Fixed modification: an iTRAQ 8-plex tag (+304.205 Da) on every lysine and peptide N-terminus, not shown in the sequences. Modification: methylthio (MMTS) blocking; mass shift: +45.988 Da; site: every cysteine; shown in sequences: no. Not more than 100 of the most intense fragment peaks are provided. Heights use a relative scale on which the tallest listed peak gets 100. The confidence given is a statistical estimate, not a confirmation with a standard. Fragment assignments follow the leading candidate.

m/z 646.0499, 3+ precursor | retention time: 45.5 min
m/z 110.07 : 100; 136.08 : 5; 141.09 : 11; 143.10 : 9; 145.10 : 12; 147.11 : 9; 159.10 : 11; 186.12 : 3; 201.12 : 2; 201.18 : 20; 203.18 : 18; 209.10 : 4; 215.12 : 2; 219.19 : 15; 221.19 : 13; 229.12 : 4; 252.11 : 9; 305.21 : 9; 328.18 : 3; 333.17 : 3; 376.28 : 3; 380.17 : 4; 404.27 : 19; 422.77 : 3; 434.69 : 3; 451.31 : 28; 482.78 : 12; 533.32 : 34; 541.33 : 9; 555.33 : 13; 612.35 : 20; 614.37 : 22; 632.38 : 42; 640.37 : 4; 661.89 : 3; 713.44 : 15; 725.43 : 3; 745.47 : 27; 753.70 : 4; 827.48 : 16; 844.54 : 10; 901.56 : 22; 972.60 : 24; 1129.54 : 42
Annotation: [(451.31, "y1 +K"), (614.37, "y2 +Y"), (713.44, "y3 +V"), (827.48, "y4 +N"), (482.78, "y5^2 +H"), (404.27, "b1 +V"), (533.32, "b2 +E"), (632.38, "b3 +V"), (745.47, "b4 +L"), (844.54, "b5 +V"), (901.56, "b6 +G"), (972.60, "b7 +A"), (555.33, "b8^2 +H"), (612.35, "b9^2 +N"), (661.89, "b10^2 +V"), (376.28, "a1"), (640.37, "precursor-NH3^3"), (201.12, "EV-CO internal"), (209.10, "AH internal"), (229.12, "EV internal"), (252.11, "HN internal"), (380.17, "GAHN internal"), (110.07, "Imm-H"), (136.08, "Imm-Y")]
Assignment: VEVLVGAHNVYK
Posterior probability: 99%
Competing matches: -
Molecular formula: C75[13C]14H146N22[15N]2O23
Monoisotopic mass: 1935.1403 Da
Precursor error: -6.4 ppm
Backbone bonds with an ion: 11 of 11
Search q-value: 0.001

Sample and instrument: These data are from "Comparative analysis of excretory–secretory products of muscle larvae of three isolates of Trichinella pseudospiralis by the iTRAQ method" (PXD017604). Sample organism: Trichinella pseudospiralis. The peptides come from proteins digested with trypsin. Mass spectrometer used: Q Exactive.